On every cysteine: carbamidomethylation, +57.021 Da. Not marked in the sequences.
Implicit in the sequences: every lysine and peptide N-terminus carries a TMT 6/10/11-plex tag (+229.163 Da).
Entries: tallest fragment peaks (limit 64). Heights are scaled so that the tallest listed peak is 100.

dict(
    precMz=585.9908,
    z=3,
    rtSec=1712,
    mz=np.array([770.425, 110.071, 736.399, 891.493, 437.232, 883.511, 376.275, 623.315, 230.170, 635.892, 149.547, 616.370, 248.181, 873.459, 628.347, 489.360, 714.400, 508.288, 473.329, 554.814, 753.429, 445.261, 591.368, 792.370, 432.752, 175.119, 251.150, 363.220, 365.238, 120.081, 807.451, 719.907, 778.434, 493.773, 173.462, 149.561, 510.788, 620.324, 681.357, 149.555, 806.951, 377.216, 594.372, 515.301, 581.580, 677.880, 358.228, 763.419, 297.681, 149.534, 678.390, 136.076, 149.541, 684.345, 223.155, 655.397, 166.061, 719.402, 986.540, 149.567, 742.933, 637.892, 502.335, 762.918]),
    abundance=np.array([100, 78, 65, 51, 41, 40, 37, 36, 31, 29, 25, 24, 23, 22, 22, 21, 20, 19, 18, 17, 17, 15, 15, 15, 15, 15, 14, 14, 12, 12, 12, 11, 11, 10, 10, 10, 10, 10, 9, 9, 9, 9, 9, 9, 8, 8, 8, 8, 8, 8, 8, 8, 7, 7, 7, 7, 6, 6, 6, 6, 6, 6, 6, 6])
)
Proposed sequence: QSPLDIHLDSFVR
Confidence: 0.99
Share of listed intensity explained: 47% | Backbone bonds with an ion: 9 of 12 | Protein's organism: Homo sapiens | Observed mass: 1754.951 Da | Residues whose order the peaks leave open: P3-L4, S10-V12
Labelled peaks:
- 110.071: immonium H
- 120.081: immonium F
- 175.119: y1
- 223.155: internal IH-CO
- 230.170: whole tag
- 251.150: internal IH
- 358.228: b1
- 437.232: y7++
- 445.261: b2
- 493.773: y8++
- 508.288: y4
- 510.788: b7++
- 623.315: y5
- 655.397: b4
- 736.399: y6
- 770.425: b5
- 873.459: y7
- 883.511: b6
- 986.540: y8

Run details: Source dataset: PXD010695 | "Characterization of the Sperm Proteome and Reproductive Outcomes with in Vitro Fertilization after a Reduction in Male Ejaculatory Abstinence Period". Derived from Homo sapiens. Peptides were produced with trypsin as the protease. Recorded with HCD fragmentation (instrument: Orbitrap Fusion).